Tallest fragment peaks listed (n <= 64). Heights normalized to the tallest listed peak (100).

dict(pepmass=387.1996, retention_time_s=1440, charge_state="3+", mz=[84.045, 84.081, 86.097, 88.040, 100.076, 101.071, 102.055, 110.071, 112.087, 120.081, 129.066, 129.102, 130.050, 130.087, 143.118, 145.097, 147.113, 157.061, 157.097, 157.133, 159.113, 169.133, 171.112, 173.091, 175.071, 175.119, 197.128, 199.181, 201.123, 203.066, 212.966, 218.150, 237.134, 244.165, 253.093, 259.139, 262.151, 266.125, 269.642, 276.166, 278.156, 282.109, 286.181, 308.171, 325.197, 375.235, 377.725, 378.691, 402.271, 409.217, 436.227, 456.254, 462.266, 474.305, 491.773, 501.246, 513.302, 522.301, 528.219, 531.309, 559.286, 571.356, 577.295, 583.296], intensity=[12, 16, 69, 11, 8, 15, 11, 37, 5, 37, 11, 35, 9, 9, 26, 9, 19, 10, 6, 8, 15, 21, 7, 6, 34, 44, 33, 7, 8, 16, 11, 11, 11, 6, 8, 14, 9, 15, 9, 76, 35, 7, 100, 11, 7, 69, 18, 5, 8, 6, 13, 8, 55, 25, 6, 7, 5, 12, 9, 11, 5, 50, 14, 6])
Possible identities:
1. AVHQFDSVTR, probability 99%
PTMs: none
Precursor mass error: -1.0 ppm
Bonds covered: 8 of 9
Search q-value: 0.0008
Taxon: Bos taurus
Neutral mass: 1158.577 Da
Specificity: one end was not made by the enzyme
Order not fixed by the main ion series: A1-V2
Identified fragments: 175.119 [y(1)], 276.166 [y(2)], 375.235 [y(3)], 462.266 [y(4)], 577.295 [y(5)], 171.112 [b(2)], 308.171 [b(3)], 436.227 [b(4)], 583.296 [b(5)], 259.139 [y(2)-NH3], 559.286 [y(5)-H2O], 143.118 [a(2)], 528.219 [int(HQFD)], 84.045 [imm Q-NH3], 88.040 [imm D], 101.071 [imm Q], 110.071 [imm H], 112.087 [imm R-NH3], 120.081 [imm F]

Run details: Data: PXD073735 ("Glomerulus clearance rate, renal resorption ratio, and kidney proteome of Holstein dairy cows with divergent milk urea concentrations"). Organism: Bos taurus. Sample details: strain: German Holstein; material: kidney cortex and medulla; medium: total mixed ration, 15% crude protein. Enzyme used for proteolysis: trypsin. Tandem mass spectra were obtained on Q Exactive HF.